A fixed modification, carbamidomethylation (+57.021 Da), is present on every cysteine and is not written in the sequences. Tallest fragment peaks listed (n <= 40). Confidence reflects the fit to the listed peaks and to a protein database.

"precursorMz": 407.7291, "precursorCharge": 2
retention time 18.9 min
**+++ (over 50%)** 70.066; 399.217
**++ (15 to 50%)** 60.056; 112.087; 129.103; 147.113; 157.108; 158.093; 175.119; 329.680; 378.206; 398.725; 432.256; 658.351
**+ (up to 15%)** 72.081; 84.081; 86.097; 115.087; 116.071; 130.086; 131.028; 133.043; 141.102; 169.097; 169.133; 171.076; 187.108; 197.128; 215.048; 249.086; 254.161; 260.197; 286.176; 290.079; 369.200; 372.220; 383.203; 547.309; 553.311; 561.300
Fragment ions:
y1 +R 175.12
y4 +LGS 432.26
y5 +E 561.30
y6 +P 658.35
y6²⁺ 329.68
b2 +RP 254.16
b3 +E 383.20
b5 +LG 553.31
y1-H2O 157.11
y1-NH3 158.09
precursor-H2O²⁺ 398.73
precursor-NH3²⁺ 399.22
imm P 70.07
imm L/I 86.10
imm R-NH3 112.09
Best candidate: RPELGSR, confident
Mass error: -2.5 ppm; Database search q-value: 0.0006; Protein match: Multifunctional protein CAD (CAD, P27708); Location: 1661-1667; Taxon: Homo sapiens; Measured neutral mass: 813.444 Da; Order not fixed by the main ion series: L4-G5

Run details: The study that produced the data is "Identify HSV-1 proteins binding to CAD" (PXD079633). Sample: Homo sapiens. Sample conditions: strain: HEK293T; material: cell lysate; genotype: overexpression of Flag-tagged CAD; treatment: HSV-1 infection. Proteolytic enzyme: trypsin. Spectra were recorded on Q Exactive using HCD fragmentation.